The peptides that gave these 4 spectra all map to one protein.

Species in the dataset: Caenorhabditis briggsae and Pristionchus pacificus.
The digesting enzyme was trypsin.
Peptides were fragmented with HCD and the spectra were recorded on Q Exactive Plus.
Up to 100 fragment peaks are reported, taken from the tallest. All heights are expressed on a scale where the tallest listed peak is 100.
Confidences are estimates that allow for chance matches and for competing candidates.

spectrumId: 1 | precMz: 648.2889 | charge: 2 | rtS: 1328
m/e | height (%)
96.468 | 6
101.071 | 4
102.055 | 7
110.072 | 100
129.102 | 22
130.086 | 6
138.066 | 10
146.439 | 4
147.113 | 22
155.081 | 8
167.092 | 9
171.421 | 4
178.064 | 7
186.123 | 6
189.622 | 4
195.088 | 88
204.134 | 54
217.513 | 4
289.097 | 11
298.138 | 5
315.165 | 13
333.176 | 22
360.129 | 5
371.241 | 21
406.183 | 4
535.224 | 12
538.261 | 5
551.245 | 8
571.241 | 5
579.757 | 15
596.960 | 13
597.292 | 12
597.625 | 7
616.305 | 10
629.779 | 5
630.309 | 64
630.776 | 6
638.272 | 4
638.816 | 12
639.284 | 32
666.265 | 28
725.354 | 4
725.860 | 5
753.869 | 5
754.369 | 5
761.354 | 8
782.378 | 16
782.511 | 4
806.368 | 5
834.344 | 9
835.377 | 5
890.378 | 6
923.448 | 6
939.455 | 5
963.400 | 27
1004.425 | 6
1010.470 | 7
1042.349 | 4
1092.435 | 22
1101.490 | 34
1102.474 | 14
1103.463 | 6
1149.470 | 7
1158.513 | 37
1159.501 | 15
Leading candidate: HGPNEMPAEEGK
Conf.: 0.99
Assigned peaks:
- imm(E), 102.055
- imm(H), 110.072
- y1-H2O, 129.102
- y1-NH3, 130.086
- y1, 147.113
- int(GP), 155.081
- a2, 167.092
- y2-H2O, 186.123
- b2, 195.088
- y2, 204.134
- int(PAE), 298.138
- y3-H2O, 315.165
- y3, 333.176
- b4, 406.183
- b5, 535.224
- y10^2, 551.245
- y11-NH3^2, 571.241
- y11^2, 579.757
- y6, 630.309
- a6, 638.272
- p-H2O^2, 639.284
- b6, 666.265
- y7, 761.354
- b8, 834.344
- y8, 890.378
- b9, 963.400
- y9, 1004.425
- b10, 1092.435
- y10, 1101.490
- b11, 1149.470
- y11, 1158.513

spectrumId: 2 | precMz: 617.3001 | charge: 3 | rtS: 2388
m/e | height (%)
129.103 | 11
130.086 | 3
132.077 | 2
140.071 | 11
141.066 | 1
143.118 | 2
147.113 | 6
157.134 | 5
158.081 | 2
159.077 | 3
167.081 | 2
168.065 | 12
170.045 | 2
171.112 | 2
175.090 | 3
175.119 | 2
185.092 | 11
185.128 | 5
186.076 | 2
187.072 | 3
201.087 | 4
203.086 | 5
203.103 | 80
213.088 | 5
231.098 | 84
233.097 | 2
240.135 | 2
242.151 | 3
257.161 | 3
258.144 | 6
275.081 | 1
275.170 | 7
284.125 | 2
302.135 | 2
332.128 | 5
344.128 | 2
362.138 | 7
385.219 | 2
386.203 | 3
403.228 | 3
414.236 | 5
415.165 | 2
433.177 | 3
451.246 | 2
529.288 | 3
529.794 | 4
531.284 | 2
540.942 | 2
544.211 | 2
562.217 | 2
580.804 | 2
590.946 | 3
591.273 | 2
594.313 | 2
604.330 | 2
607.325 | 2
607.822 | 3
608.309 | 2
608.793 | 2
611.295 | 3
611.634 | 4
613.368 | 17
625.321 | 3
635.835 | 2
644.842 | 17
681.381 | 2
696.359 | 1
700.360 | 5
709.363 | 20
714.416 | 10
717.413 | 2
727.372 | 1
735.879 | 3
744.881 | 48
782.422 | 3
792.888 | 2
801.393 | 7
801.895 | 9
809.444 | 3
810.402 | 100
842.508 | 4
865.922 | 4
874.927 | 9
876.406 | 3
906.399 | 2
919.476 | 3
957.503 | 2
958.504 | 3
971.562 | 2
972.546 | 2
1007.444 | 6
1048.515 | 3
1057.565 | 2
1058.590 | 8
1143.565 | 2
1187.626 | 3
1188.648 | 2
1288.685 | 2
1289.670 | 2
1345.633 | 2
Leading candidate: TEMAETESEKTPLQQK
Conf.: 0.99
Assigned peaks:
- y1-H2O, 129.103
- y1-NH3, 130.086
- y1, 147.113
- int(MA-CO), 175.090
- int(AE), 201.087
- int(MA), 203.086
- a2, 203.103
- b2-H2O, 213.088
- b2, 231.098
- int(LQ), 242.151
- y2-H2O, 257.161
- y2-NH3, 258.144
- y2, 275.170
- int(AET-H2O), 284.125
- int(AET), 302.135
- int(EMA), 332.128
- b3-H2O, 344.128
- b3, 362.138
- y3-H2O, 385.219
- y3-NH3, 386.203
- y3, 403.228
- b4-H2O, 415.165
- b4, 433.177
- y9^2, 529.794
- b5-H2O, 544.211
- b5, 562.217
- y10^2, 594.313
- p-H2O^3, 611.295
- p-H2O^3 13C, 611.634
- y5, 613.368
- y11-H2O^2, 635.835
- y11^2, 644.842
- y12-H2O^2, 700.360
- y12^2, 709.363
- y6, 714.416
- y13-H2O^2, 735.879
- y13^2, 744.881
- y14-H2O^2, 801.393
- y14-NH3^2, 801.895
- y14^2, 810.402
- y7, 842.508
- y15-H2O^2, 865.922
- y15^2, 874.927
- y8, 971.562
- y9, 1058.590
- y10, 1187.626
- y11, 1288.685

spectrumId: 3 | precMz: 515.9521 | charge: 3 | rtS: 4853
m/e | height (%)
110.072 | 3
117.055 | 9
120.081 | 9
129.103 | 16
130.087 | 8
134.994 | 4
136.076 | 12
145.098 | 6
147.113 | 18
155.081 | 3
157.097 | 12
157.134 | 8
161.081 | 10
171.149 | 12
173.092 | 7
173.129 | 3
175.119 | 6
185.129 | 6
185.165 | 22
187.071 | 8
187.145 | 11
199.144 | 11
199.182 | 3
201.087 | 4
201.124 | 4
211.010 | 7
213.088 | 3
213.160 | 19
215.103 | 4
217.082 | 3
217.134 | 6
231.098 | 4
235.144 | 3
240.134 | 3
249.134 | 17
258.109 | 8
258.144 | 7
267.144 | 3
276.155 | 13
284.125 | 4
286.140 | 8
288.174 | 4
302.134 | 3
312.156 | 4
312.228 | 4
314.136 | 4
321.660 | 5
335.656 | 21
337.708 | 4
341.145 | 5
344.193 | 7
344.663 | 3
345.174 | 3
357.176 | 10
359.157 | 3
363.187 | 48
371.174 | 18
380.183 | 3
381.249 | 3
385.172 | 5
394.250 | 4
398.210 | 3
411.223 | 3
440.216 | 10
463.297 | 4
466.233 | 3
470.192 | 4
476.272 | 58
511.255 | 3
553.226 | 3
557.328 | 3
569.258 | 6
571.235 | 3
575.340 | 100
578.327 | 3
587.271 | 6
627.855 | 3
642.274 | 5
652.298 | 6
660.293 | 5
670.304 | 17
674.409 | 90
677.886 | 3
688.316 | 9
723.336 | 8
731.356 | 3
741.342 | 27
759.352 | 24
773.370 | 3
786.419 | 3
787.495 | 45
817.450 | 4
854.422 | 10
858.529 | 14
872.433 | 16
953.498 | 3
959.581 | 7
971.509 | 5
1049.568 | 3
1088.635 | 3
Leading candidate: VGEATETALVVLSEK
Conf.: 0.99
Assigned peaks:
- a2, 129.103
- y1-NH3, 130.087
- y1, 147.113
- b2, 157.097
- int(AL-CO), 157.134
- int(VV-CO), 171.149
- y3-H2O^2, 173.092
- int(LS-CO), 173.129
- int(AL), 185.129
- int(LV-CO), 185.165
- int(GE), 187.071
- int(VV), 199.144
- int(EA), 201.087
- int(LS), 201.124
- int(TE-H2O), 213.088
- int(LV), 213.160
- int(SE), 217.082
- int(TE), 231.098
- int(GEA), 258.109
- a3, 258.144
- y2, 276.155
- int(EAT-H2O), 284.125
- b3, 286.140
- y5^2, 288.174
- int(EAT), 302.134
- int(LVV), 312.228
- y6^2, 337.708
- y3-H2O, 345.174
- b4, 357.176
- int(GEAT), 359.157
- y3, 363.187
- y7^2, 394.250
- b5-H2O, 440.216
- y4, 476.272
- y5-H2O, 557.328
- b6-H2O, 569.258
- y5, 575.340
- b6, 587.271
- b7-H2O, 670.304
- y6, 674.409
- b7, 688.316
- a8, 731.356
- b8-H2O, 741.342
- b8, 759.352
- y7, 787.495
- b9-H2O, 854.422
- y8, 858.529
- b9, 872.433
- b10-H2O, 953.498
- y9, 959.581
- b10, 971.509

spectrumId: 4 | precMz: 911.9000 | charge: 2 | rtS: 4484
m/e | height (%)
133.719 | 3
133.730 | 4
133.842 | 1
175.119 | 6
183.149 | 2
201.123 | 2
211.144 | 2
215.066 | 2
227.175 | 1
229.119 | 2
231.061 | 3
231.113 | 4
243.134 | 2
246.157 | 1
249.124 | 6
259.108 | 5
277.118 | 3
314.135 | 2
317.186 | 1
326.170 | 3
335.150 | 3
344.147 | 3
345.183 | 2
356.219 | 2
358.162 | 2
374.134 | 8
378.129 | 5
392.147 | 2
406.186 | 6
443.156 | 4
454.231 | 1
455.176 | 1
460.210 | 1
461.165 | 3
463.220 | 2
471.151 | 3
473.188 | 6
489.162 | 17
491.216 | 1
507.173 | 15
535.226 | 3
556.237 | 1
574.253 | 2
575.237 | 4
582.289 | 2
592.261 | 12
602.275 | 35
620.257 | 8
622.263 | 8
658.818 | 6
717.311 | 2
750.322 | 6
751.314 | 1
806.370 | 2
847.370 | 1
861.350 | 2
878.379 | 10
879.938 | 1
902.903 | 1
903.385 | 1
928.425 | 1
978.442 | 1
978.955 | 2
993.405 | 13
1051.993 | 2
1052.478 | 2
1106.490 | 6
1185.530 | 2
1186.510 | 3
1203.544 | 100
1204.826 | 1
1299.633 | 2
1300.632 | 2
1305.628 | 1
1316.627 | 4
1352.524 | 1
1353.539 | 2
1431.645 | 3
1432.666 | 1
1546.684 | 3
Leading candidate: EFDDLPLDQQSEAC[+57.0215]R
Conf.: 0.99
Assigned peaks:
- y1, 175.119
- int(LP-CO), 183.149
- int(DL-CO), 201.123
- int(LP), 211.144
- int(DL), 229.119
- int(DD), 231.061
- a2, 249.124
- b2-H2O, 259.108
- b2, 277.118
- int(DLP), 326.170
- y2, 335.150
- int(DDL), 344.147
- b3-H2O, 374.134
- int(FDD), 378.129
- b3, 392.147
- y3, 406.186
- int(PLDQ), 454.231
- b4-H2O, 489.162
- int(FDDL), 491.216
- b4, 507.173
- y4, 535.226
- int(PLDQQ), 582.289
- a5, 592.261
- y10^2, 602.275
- b5, 620.257
- y5, 622.263
- y11^2, 658.818
- b6, 717.311
- y6, 750.322
- y7-NH3, 861.350
- y7, 878.379
- p-H2O^2, 902.903
- p-NH3^2, 903.385
- y8, 993.405
- y9, 1106.490
- y10-H2O, 1185.530
- y10-NH3, 1186.510
- y10, 1203.544
- y11, 1316.627
- y12, 1431.645
- y13, 1546.684

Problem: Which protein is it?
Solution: Calcium-transporting ATPase (WBGene00275943, A0A2A6BBJ4, Pristionchus pacificus).

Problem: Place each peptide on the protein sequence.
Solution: HGPNEMPAEEGK (35-46), TEMAETESEKTPLQQK (239-254), VGEATETALVVLSEK (441-455), EFDDLPLDQQSEACR (657-671).

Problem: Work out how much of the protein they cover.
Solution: The covered part amounts to 58 of 1064 residues (5%).